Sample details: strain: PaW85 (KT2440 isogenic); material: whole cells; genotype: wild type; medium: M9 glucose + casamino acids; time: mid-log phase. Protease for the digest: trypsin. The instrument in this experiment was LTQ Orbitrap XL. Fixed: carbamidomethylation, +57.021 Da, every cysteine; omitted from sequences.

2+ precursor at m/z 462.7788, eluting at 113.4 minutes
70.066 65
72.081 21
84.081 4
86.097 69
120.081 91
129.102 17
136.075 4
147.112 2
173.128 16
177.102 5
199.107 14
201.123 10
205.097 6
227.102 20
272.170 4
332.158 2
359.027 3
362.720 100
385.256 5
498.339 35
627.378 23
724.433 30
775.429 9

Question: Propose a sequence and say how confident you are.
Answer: LSPELLPR 99%

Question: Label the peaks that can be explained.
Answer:
- 70.07: Imm-P
- 86.10: Imm-L/I
- 173.13: a2+
- 199.11: int. PE-CO
- 201.12: b2+
- 227.10: int. PE
- 272.17: y2+
- 362.72: y6++
- 385.26: y3+
- 498.34: y4+
- 627.38: y5+
- 724.43: y6+